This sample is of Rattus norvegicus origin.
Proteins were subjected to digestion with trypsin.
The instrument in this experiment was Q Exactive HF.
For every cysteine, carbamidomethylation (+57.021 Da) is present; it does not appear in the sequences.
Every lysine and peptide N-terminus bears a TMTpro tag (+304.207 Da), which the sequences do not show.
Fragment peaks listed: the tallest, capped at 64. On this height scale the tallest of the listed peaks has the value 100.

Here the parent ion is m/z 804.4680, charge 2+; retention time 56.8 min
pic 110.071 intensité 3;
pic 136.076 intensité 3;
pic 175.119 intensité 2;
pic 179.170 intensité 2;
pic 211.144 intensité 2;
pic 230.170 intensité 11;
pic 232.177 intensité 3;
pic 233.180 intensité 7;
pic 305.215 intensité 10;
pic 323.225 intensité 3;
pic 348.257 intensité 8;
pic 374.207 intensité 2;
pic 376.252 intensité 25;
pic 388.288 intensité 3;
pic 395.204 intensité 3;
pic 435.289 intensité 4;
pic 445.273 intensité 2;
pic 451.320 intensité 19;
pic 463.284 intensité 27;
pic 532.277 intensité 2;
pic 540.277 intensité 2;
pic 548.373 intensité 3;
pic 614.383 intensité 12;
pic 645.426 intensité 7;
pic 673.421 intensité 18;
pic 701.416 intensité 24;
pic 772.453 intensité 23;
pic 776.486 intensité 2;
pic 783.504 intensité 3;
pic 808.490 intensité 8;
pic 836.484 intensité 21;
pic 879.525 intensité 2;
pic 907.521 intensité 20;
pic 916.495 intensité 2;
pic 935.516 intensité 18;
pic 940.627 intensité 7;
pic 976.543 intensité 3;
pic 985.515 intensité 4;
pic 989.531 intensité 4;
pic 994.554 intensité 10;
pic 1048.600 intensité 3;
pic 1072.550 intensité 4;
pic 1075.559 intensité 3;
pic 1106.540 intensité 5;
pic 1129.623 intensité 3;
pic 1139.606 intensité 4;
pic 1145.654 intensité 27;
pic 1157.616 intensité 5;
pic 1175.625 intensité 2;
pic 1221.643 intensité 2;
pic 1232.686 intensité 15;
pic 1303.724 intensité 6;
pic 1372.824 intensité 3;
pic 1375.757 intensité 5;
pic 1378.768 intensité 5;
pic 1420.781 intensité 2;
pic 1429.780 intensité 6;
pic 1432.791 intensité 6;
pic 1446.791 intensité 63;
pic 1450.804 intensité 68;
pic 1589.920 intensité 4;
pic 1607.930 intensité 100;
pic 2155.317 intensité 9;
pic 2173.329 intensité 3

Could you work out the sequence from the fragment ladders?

The precursor is at m/z 804.4680, its charge is 2+, and its neutral mass is 1606.921 Da.

Reading the y ions from the C-terminus, with water plus a proton (19.018) as the start:
y1 451.320: +432.302 = K(+304.21)
y2 614.383: +163.063 = Y
y3 701.416: +87.033 = S
y4 772.453: +71.037 = A
y5 935.516: +163.063 = Y
y6 1048.600: +113.084 = L/I
y7 1145.654: +97.054 = P
y8 1232.686: +87.032 = S
Delta (MH+ - last y): 375.24 = A with the terminal +304.21

b series read N-terminus first; origin at a proton (1.007):
b1 376.252: +375.245 = A with the terminal +304.21
b2 463.284: +87.032 = S
b4 673.421: +210.137 = a mass that would fit L/I + P
b5 836.484: +163.063 = Y
b6 907.521: +71.037 = A
b7 994.554: +87.033 = S
b8 1157.616: +163.062 = Y
Mass difference, last b ion to MH+ minus H2O: 432.30 = K(+304.21)

Record: peptide ASPLYASYK, matched; mass 1606.922 Da, calculated. The mass differences alone cannot distinguish L from I.

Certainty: confident, 99%
What each peak is: immonium Y = 136.08 | internal PL = 211.14 | whole tag = 305.22 | a1 = 348.26 | internal PLY = 374.21 | b1 = 376.25 | a2 = 435.29 | b2-H2O = 445.27 | y1 = 451.32 | b2 = 463.28 | internal PLYAS = 532.28 | y2 = 614.38 | a4 = 645.43 | b4 = 673.42 | y3 = 701.42 | y4 = 772.45 | a5 = 808.49 | b5 = 836.48 | a6 = 879.53 | b6 = 907.52 | y5 = 935.52 | b7-H2O = 976.54 | b7 = 994.55 | y6 = 1048.60 | a8 = 1129.62 | b8-H2O = 1139.61 | y7 = 1145.65 | b8 = 1157.62 | y8 = 1232.69 | prec = 1607.93